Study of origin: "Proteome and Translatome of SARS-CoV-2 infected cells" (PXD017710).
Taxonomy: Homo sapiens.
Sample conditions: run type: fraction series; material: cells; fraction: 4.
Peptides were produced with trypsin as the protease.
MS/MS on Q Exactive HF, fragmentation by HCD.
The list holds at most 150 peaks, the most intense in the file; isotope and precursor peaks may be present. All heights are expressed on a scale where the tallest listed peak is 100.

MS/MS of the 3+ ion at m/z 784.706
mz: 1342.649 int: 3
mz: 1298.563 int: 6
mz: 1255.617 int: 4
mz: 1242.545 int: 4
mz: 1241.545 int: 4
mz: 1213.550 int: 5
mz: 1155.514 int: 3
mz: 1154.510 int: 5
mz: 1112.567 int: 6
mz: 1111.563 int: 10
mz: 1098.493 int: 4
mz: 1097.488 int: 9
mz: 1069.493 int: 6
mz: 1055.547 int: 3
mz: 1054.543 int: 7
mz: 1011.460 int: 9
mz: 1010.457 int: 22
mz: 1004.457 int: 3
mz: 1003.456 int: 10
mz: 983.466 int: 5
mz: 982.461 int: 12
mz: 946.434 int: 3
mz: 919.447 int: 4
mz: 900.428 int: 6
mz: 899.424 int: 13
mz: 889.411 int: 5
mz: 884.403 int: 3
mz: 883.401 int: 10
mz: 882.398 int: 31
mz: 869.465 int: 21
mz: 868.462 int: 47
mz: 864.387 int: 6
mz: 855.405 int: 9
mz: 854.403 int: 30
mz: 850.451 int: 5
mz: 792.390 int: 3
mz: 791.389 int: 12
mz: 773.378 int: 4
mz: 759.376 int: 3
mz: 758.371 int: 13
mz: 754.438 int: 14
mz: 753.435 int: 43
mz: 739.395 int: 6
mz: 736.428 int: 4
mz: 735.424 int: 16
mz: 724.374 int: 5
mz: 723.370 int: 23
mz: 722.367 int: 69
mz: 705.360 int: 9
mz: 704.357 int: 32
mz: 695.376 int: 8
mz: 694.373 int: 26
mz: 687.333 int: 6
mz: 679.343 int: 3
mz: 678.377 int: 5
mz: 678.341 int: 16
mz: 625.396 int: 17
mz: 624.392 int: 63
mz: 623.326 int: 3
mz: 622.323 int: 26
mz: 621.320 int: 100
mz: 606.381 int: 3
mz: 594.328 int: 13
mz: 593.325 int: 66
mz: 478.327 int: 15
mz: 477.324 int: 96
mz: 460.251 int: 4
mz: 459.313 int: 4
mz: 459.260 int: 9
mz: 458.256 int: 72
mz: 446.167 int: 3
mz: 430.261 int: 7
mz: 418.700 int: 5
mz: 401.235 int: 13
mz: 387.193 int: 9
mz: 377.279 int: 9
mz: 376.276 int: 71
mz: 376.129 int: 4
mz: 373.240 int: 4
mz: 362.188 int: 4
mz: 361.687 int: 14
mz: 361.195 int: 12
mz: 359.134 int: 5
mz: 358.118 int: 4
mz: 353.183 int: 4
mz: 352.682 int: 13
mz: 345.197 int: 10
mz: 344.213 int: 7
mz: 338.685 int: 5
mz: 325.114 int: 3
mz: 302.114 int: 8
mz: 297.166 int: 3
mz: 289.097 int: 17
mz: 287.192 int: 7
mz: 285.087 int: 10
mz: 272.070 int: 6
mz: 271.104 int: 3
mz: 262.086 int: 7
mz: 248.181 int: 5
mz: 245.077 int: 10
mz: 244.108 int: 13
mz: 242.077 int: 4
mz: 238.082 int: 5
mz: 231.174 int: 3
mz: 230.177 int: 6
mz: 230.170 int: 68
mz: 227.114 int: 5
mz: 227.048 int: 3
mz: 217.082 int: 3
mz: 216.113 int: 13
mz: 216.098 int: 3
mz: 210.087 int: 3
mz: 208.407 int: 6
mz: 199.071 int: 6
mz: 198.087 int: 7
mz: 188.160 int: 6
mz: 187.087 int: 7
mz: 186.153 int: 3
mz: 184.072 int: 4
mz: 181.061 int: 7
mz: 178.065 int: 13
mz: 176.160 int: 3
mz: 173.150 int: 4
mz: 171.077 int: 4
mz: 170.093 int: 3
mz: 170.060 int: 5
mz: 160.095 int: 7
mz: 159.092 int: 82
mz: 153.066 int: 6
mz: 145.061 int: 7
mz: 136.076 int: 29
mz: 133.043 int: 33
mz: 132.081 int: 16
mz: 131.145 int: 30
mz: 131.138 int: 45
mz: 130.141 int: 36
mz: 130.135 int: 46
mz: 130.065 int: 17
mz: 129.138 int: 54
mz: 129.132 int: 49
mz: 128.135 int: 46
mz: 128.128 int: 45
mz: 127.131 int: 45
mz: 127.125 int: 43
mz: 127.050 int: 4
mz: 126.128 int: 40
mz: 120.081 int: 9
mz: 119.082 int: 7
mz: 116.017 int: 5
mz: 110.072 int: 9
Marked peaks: 376.276 -> y1, 477.324 -> y2, 624.392 -> y3, 753.435 -> y4, 868.462 -> y5, 1054.543 -> y6, 1111.563 -> y7, 1255.617 -> y9, 1342.649 -> y10, 287.192 -> b1, 344.213 -> b2, 401.235 -> b3, 458.256 -> b4, 621.320 -> b5, 722.367 -> b6, 882.398 -> b7, 1010.457 -> b8, 1097.488 -> b9, 1154.510 -> b10, 1241.545 -> b11, 1298.563 -> b12, 459.313 -> y2-H2O, 606.381 -> y3-H2O, 735.424 -> y4-H2O, 850.451 -> y5-H2O, 704.357 -> b6-H2O, 864.387 -> b7-H2O, 373.240 -> a3, 430.261 -> a4, 593.325 -> a5, 694.373 -> a6, 854.403 -> a7, 982.461 -> a8, 1069.493 -> a9, 1213.550 -> a11, 127.050 -> int(SG-H2O), 145.061 -> int(SG), 198.087 -> int(QS-H2O), 216.098 -> int(QS), 216.113 -> int(GW-CO), 217.082 -> int(DE-CO), 244.108 -> int(GW), 245.077 -> int(DE), 262.086 -> int(TC(cam)), 289.097 -> int(C(cam)Q), 302.114 -> int(WD), 358.118 -> int(C(cam)QS-H2O), 359.134 -> int(GWD), 376.129 -> int(C(cam)QS), 446.167 -> int(SGWD), 120.081 -> imm. F, 133.043 -> imm. C(cam), 136.076 -> imm. Y, 159.092 -> imm. W, 230.170 -> tag ion, 126.128 -> reporter, 127.125 -> reporter, 127.131 -> reporter, 128.128 -> reporter, 128.135 -> reporter, 129.132 -> reporter, 129.138 -> reporter, 130.135 -> reporter, 130.141 -> reporter, 131.138 -> reporter, 131.145 -> reporter, 160.095 -> imm. W 13C, 231.174 -> tag ion 13C, 377.279 -> y1 13C, 459.260 -> b4 13C, 478.327 -> y2 13C, 594.328 -> a5 13C, 622.323 -> b5 13C, 623.326 -> b5 13C2, 625.396 -> y3 13C, 695.376 -> a6 13C, 705.360 -> b6-H2O 13C, 723.370 -> b6 13C, 724.374 -> b6 13C2, 736.428 -> y4-H2O 13C, 754.438 -> y4 13C, 855.405 -> a7 13C, 869.465 -> y5 13C, 883.401 -> b7 13C, 884.403 -> b7 13C2, 983.466 -> a8 13C, 1011.460 -> b8 13C, 1055.547 -> y6 13C, 1098.493 -> b9 13C, 1112.567 -> y7 13C, 1155.514 -> b10 13C, 1242.545 -> b11 13C
Proposed sequence: (tmt)-GGGGYTC(cam)QSGSGWDEFTK(tmt)
Posterior probability: 0.99
Elemental formula: C96[13C]8H152N24[15N]2O34S; Theoretical neutral mass: 2351.0894 Da; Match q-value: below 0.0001; Taxon: Homo sapiens; Measured neutral mass: 2351.096 Da; Order not shown by the fragments: none